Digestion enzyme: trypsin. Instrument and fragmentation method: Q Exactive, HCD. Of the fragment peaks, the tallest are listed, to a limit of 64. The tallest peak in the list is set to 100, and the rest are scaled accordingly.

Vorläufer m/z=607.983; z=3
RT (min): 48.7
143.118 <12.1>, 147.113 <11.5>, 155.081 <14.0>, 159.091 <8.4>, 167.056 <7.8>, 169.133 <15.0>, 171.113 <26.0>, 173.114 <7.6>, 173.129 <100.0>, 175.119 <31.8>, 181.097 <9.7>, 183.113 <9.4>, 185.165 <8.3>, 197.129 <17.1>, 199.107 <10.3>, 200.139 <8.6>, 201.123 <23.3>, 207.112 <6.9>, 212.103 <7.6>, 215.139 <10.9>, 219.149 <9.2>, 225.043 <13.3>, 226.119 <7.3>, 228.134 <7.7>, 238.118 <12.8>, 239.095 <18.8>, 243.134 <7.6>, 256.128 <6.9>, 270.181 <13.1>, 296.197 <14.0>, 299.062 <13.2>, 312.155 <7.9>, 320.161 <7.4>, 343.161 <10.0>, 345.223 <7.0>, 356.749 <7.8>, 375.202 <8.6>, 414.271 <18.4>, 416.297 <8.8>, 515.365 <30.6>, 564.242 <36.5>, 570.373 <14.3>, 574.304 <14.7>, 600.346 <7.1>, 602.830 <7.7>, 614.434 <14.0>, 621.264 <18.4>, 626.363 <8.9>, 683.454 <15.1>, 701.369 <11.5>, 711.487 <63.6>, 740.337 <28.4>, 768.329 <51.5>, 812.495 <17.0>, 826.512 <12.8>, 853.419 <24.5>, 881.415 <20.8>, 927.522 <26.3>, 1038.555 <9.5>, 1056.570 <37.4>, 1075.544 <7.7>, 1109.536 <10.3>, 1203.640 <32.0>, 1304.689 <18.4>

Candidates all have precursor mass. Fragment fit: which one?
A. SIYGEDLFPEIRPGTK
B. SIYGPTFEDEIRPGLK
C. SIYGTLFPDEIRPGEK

The answer is B.

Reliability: secure, 99%
Annotated peaks:
147.113 → y1
414.271 → y4
570.373 → y5
683.454 → y6
812.495 → y7
927.522 → y8
1056.570 → y9
1203.640 → y10
1304.689 → y11
701.369 → y12 2+
201.123 → b2
1038.555 → y9-H2O
183.113 → b2-H2O
173.129 → a2
238.118 → int. GPT-H2O
256.128 → int. GPT